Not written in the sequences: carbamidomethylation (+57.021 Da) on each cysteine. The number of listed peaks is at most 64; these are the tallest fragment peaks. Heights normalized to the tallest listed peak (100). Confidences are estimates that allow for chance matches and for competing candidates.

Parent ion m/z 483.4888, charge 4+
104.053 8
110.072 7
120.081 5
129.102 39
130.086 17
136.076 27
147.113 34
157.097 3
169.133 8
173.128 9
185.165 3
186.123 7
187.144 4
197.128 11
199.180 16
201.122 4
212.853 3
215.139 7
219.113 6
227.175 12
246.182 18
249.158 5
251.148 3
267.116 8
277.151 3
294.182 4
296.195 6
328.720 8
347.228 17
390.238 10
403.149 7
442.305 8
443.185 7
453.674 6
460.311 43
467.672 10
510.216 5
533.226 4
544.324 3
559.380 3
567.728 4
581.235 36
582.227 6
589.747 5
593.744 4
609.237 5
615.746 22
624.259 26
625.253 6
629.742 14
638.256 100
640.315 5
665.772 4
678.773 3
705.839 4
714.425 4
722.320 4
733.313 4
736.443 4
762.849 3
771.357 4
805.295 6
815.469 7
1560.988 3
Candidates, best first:
1. ILYMMDEINNPVLTVK with a calcium ion in place of two protons (+37.947 Da); the site is not settled | high, 90%
Observed mass: 1929.926 Da
Peak identities:
y1 147.113
y2 246.182
y3 347.228
y4 460.311
y5 559.380
y6++ 328.720
y11++ 640.315
y12++ 705.839
y13++ 771.357
b2 227.175
b3 390.238
b6 805.295
y1-H2O 129.102
y1-NH3 130.086
y4-H2O 442.305
y13-NH3++ 762.849
a2 199.180
imm(M) 104.053
imm(Y) 136.076

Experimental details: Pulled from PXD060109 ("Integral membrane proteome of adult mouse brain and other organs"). Sample origin: Mus musculus. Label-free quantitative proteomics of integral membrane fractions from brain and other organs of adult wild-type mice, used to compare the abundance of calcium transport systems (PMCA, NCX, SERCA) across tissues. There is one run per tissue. Digest: trypsin.